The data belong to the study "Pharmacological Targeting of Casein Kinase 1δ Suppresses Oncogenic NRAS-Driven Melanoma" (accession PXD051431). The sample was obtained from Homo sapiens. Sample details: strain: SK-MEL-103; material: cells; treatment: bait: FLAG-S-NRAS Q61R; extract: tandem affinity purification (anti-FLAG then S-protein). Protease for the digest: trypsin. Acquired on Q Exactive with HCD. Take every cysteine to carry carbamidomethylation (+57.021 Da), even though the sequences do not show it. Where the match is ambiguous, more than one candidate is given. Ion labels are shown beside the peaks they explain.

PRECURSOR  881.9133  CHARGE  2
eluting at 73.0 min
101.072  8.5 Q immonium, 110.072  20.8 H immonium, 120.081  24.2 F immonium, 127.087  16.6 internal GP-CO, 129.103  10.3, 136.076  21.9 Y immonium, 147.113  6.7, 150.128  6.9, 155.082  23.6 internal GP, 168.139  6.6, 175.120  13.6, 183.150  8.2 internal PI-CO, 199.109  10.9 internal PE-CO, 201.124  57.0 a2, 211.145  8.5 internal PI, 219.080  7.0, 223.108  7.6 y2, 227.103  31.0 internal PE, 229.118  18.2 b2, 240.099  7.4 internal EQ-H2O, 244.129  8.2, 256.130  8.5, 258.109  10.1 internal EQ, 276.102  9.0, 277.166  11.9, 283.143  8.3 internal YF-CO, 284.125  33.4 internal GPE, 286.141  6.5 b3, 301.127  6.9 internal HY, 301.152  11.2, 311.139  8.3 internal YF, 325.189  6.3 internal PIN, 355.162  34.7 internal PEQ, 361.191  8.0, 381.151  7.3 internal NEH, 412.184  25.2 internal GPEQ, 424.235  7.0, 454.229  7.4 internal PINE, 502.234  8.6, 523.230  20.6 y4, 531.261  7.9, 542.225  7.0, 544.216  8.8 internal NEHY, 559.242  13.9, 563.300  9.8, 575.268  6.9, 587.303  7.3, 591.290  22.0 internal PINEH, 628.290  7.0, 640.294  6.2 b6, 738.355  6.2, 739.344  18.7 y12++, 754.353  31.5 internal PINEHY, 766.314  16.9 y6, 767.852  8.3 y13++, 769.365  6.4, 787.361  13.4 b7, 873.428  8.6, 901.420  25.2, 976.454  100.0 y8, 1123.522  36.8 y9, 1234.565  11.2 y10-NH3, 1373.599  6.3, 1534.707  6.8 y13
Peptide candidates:
* DIGPEQFPINEHYFG - 99%
Elemental formula: C82H111N19O25
Theoretical neutral mass: 1761.7999 Da
Protein: Ubiquitin carboxyl-terminal hydrolase 46 (USP46, P62068)
Residues: 22-36
Species: Homo sapiens
Measured neutral mass: 1761.812 Da
Order not fixed by the main ion series: D1-I2, P4-Q6, P8-I9, N10-E11, H12-Y13, F14-G15